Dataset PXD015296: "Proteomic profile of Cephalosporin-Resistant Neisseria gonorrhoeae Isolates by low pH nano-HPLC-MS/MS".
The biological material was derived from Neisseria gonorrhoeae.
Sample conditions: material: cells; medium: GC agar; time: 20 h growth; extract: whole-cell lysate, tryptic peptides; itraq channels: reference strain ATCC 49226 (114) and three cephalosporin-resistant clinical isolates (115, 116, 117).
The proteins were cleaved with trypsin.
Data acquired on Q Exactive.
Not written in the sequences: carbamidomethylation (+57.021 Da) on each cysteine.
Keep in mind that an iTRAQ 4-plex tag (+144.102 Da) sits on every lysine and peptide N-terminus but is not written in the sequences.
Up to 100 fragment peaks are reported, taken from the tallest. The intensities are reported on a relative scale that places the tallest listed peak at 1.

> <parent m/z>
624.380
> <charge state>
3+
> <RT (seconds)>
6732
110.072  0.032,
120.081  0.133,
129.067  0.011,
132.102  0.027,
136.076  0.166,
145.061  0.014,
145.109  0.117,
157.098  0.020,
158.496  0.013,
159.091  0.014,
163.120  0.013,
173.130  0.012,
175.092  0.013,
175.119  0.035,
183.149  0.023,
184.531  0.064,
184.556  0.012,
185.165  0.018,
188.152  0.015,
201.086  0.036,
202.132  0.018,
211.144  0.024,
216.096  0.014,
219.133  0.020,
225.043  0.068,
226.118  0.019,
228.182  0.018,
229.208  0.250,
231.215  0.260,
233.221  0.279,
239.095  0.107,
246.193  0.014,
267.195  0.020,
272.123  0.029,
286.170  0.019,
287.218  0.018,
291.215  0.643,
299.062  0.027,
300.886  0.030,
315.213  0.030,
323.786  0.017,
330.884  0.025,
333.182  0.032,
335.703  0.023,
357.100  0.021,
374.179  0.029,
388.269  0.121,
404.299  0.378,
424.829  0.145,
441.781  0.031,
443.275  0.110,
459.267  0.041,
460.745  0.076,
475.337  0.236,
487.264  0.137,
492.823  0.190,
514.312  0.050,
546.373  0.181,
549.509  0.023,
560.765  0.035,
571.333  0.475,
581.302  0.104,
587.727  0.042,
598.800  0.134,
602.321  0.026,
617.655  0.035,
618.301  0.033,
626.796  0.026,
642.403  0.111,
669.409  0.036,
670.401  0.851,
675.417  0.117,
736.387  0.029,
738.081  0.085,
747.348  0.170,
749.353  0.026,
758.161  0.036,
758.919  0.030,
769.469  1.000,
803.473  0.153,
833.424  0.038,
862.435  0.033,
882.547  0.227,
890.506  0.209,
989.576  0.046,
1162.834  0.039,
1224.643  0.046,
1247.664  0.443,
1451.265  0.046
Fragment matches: 129.067 [int. AG]; 145.061 [int. SG]; 145.109 [intact tag]; 157.098 [int. GV]; 201.086 [int. AE]; 202.132 [b1]; 216.096 [int. SGA]; 272.123 [int. AEA]; 287.218 [a2]; 291.215 [y1]; 315.213 [b2]; 404.299 [y2]; 443.275 [b3]; 475.337 [y3]; 514.312 [b4]; 546.373 [y4]; 571.333 [b5]; 642.403 [a6]; 670.401 [b6]; 675.417 [y5]; 769.469 [b7]; 803.473 [y7]; 882.547 [b8]; 890.506 [y8]; 989.576 [y9]
Likeliest peptide: GIQAGVVLVSGAEAAIK
Est. probability: 0.99
Modifications: only the fixed ones
Formula: C78[13C]6H147N21[15N]2O24
Matched intensity: 55%
Backbone bonds with an ion: 15 of 16
Protein's organism: Neisseria gonorrhoeae
Residues whose order the peaks leave open: G11-A12